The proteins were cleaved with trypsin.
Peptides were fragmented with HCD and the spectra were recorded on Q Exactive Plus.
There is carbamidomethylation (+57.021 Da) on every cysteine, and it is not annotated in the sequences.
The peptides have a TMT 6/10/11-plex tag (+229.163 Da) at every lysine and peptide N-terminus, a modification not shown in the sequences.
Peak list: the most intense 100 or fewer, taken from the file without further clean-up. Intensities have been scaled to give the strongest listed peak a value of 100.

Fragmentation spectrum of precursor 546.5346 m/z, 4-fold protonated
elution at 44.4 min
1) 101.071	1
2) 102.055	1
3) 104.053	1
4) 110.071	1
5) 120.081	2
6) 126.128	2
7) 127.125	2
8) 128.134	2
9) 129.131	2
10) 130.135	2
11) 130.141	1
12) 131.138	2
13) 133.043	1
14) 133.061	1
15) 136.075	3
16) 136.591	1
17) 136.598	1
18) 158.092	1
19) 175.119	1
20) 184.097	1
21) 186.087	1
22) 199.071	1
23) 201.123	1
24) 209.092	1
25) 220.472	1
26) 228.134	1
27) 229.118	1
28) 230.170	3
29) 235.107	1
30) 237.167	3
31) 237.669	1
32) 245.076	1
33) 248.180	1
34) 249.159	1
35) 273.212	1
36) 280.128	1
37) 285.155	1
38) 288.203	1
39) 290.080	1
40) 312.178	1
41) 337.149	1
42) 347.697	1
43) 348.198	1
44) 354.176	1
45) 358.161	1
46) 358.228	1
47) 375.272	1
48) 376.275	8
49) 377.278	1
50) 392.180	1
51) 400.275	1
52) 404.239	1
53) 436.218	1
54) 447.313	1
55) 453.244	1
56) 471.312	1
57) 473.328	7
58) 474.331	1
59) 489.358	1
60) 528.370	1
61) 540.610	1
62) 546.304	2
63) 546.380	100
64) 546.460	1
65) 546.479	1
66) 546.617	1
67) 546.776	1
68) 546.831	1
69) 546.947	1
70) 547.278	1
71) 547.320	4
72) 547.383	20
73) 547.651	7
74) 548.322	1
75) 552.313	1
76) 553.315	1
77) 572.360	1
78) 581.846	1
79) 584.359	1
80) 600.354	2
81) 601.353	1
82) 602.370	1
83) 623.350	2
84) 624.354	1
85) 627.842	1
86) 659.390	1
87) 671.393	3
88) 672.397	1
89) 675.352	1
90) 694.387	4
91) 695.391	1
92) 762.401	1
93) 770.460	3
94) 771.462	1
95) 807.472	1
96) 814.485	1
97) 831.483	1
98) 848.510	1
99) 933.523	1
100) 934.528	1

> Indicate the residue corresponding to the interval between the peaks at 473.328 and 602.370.
The interval measures 129.042 and matches glutamate (E), residue mass 129.043.

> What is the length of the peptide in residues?
The peptide has 14 residues.

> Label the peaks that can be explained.
y1 +K: 376.275
y2 +P: 473.328
y2²⁺: 237.167
y3 +E: 602.370
y4 +C: 762.401
b1 +Q: 358.228
b2 +I: 471.312
b3 +E: 600.354
b4 +A: 671.393
b5 +V: 770.460
b6 +Y: 933.523
y3-H2O: 584.359
a3: 572.360
internal LDE: 358.161
internal YLD: 392.180
immonium Q: 101.071
immonium E: 102.055
immonium M: 104.053
immonium C(cam): 133.043
immonium Y: 136.075
cleaved tag: 230.170
tag reporter: 126.128
tag reporter: 127.125
tag reporter: 128.134
tag reporter: 129.131
tag reporter: 130.135
tag reporter: 130.141
tag reporter: 131.138
y2²⁺ isotope: 237.669
y1 isotope: 377.278
y2 isotope: 474.331
b3 isotope: 601.353
b4 isotope: 672.397
b5 isotope: 771.462
b6 isotope: 934.528

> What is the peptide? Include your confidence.
QIEAVYLDEMCEPK
Reliability: 0.99

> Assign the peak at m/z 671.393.
The peak at m/z 671.393 is the ion b4, which here means the first 4 residues (QIEA), charge 1+.

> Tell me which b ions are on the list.
b1, b2, b3, b4, b5 and b6.